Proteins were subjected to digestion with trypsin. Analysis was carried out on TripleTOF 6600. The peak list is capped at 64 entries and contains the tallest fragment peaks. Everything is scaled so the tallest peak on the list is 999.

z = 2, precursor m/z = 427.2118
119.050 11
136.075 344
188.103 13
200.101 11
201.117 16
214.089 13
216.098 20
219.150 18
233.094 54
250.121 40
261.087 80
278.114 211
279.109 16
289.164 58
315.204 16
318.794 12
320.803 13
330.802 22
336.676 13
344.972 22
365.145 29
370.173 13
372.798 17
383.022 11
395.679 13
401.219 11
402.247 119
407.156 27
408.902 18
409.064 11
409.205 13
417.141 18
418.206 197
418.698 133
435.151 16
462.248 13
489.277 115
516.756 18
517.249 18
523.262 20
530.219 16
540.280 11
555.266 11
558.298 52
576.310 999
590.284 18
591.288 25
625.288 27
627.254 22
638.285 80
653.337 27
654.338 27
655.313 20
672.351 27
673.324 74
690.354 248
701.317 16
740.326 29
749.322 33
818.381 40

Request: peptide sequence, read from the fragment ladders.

The neutral mass is 852.409 Da for the 2+ precursor at m/z 427.2118.

y-ion series, C-terminus onward, starting at 19.018 (water plus a proton):
y2 289.164: +270.146 = a gap that fits N + R (order open)
y3 402.247: +113.083 = L/I
y4 489.277: +87.030 = S
y5 576.310: +87.033 = S
y6 690.354: +114.044 = N
From: last y ion; to: whole peptide (MH+); difference: 163.06 = Y

b ladder (N-terminus first), start = proton (1.007):
b2 278.114: +277.107 = a gap that fits N + Y (order open)
b3 365.145: +87.031 = S

These steps get as far as YNSSL[gap 270.146], leaving the gaps open. L stands for leucine or isoleucine, which have the same mass.

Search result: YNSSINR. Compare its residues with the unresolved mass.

Gap 270.146 -> NR (270.144)
Total: 852.409 Da calculated, 852.409 Da from the precursor.

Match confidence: 99%
Ions assigned:
ion	m/z
Y immonium	136.075
a2	250.121
b2-NH3	261.087
b2	278.114
y2	289.164
y6-H2O++	336.676
b3	365.145
y3	402.247
precursor-H2O++	418.206
precursor-NH3++	418.698
b4-NH3	435.151
y4	489.277
y5-H2O	558.298
y5	576.310
y6-H2O	672.351
y6-NH3	673.324
y6	690.354